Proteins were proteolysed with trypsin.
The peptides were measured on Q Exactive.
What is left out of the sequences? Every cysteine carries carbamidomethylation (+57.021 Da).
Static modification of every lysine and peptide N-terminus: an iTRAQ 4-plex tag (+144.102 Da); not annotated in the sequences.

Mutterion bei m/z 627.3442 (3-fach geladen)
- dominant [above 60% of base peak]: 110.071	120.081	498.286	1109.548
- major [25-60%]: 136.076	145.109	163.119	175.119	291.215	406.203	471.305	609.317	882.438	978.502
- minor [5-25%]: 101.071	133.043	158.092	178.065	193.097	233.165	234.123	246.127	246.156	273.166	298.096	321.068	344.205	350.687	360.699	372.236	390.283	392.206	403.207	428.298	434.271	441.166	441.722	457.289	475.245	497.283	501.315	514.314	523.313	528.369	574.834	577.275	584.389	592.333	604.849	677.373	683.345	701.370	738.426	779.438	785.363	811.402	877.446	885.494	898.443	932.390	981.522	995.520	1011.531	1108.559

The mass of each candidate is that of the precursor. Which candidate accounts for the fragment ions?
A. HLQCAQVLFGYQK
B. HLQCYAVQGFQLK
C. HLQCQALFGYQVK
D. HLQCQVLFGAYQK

Choice C, HLQCQALFGYQVK.

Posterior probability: 0.90
Peak identities: 291.215 [y1] | 390.283 [y2] | 738.426 [y5] | 885.494 [y6] | 523.313 [b3] | 683.345 [b4] | 811.402 [b5] | 406.203 [b5++] | 882.438 [b6] | 441.722 [b6++] | 995.520 [b7] | 501.315 [y3-NH3] | 978.502 [b7-NH3] | 101.071 [imm(Q)] | 110.071 [imm(H)] | 120.081 [imm(F)] | 133.043 [imm(C(cam))] | 136.076 [imm(Y)] | 145.109 [whole tag]